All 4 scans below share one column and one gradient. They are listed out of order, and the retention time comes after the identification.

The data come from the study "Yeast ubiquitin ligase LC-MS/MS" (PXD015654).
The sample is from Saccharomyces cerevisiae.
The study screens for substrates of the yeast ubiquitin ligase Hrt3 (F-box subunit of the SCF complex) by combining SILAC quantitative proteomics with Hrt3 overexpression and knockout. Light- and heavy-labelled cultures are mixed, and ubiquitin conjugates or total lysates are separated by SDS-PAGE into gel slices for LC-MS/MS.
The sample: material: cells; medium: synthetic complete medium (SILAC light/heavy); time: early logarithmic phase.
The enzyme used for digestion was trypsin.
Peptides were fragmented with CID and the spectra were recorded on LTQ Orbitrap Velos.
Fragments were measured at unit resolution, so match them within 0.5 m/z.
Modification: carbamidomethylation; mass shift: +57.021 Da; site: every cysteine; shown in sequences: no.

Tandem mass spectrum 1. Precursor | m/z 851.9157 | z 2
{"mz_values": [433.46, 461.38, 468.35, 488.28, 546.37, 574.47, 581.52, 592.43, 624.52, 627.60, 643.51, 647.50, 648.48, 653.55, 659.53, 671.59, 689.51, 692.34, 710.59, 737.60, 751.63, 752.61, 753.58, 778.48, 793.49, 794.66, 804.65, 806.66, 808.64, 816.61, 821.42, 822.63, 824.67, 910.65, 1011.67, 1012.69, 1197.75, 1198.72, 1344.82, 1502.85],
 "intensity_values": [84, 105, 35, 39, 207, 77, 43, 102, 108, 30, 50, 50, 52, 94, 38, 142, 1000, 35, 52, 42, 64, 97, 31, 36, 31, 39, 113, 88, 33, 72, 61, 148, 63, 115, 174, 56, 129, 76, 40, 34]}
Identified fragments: 468.35 = y4 | 581.52 = y5 | 710.59 = y6 | 910.65 = y8 | 1011.67 = y9 | 1197.75 = y10 | 1344.82 = y11 | 1502.85 = y13 | 816.61 = y14 2+ | 692.34 = b6 | 793.49 = b7 | 821.42 = y7-H2O | 822.63 = y7-NH3 | 488.28 = b5-H2O | 1012.69 = y9 13C | 1198.72 = y10 13C
Proposed sequence: AEASFWTAEEIDLSK[+6.0201] (99%)
Elution time: 52.6 minutes

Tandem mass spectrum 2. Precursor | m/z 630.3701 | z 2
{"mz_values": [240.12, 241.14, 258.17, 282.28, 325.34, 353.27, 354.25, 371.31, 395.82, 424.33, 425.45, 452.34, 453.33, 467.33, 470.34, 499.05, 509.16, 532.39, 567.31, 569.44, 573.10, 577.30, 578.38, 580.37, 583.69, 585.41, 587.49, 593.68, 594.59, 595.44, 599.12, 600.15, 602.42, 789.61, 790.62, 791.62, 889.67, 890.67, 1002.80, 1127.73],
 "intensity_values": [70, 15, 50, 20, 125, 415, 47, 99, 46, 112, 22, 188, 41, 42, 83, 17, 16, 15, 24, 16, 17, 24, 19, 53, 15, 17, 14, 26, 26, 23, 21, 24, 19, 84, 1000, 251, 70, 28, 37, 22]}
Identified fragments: 282.28 = y2 | 353.27 = y3 | 467.33 = y4 | 580.37 = y5 | 790.62 = y7 | 395.82 = y7 2+ | 1002.80 = y9 | 258.17 = b2 | 371.31 = b3 | 470.34 = b4 | 567.31 = b5 | 240.12 = b2-H2O | 452.34 = b4-H2O | 791.62 = y7 13C
Proposed sequence: EQIVPILNAPR[+10.0083] (99%)
Elution time: 42.1 minutes

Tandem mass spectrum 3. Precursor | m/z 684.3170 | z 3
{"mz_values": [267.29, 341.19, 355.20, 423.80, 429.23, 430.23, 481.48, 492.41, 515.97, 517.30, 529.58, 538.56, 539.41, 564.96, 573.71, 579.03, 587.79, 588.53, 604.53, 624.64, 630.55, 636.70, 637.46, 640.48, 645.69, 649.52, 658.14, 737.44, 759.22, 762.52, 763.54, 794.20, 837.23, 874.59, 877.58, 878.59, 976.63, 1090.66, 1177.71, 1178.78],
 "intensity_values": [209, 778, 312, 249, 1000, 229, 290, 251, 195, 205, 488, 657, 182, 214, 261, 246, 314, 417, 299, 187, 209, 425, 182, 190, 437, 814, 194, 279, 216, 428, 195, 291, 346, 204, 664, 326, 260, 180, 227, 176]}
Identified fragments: 267.29 = y2 | 517.30 = y4 | 604.53 = y5 | 762.52 = y7 | 877.58 = y8 | 976.63 = y9 | 1090.66 = y10 | 1177.71 = y11 | 658.14 = y12 2+ | 837.23 = y15 2+ | 492.41 = b5 | 737.44 = b7 | 874.59 = b8 | 481.48 = b9 2+ | 538.56 = b10 2+ | 587.79 = b11 2+ | 645.69 = b12 2+ | 529.58 = b10-H2O 2+ | 579.03 = b11-H2O 2+ | 759.22 = b15-H2O 2+ | 636.70 = y17 3+ or b12-H2O 2+ | 763.54 = y7 13C | 878.59 = y8 13C | 1178.78 = y11 13C
Proposed sequence: SGPHLNMHSNVDSASSYNK[+6.0201] (99%)
Elution time: 30.4 minutes

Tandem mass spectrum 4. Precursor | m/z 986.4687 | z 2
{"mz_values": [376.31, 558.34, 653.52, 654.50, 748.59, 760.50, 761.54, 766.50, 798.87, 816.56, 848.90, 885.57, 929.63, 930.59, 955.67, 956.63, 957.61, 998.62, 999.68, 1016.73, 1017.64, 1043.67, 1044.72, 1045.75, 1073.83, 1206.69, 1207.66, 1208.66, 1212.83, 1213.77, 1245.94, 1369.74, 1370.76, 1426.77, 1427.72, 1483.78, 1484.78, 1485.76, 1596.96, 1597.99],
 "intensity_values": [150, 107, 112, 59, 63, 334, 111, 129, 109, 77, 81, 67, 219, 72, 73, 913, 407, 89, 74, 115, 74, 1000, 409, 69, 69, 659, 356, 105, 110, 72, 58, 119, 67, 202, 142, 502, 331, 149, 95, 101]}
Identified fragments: 558.34 = y4 | 760.50 = y6 | 956.63 = y8 | 1043.67 = y9 | 1206.69 = y10 | 1369.74 = y11 | 1426.77 = y12 | 1483.78 = y13 | 1596.96 = y14 | 798.87 = y14 2+ | 848.90 = y15 2+ | 376.31 = b3 | 766.50 = b7 | 929.63 = b8 | 1016.73 = b9 | 1212.83 = b11 | 748.59 = b7-H2O | 998.62 = b9-H2O | 761.54 = y6 13C | 930.59 = b8 13C | 957.61 = y8 13C | 1017.64 = b9 13C | 1044.72 = y9 13C | 1207.66 = y10 13C | 1213.77 = b11 13C | 1370.76 = y11 13C | 1427.72 = y12 13C | 1484.78 = y13 13C | 1597.99 = y14 13C
Proposed sequence: FEVIGGYYSPVSDNYQK[+6.0201] (90%)
Elution time: 43.9 minutes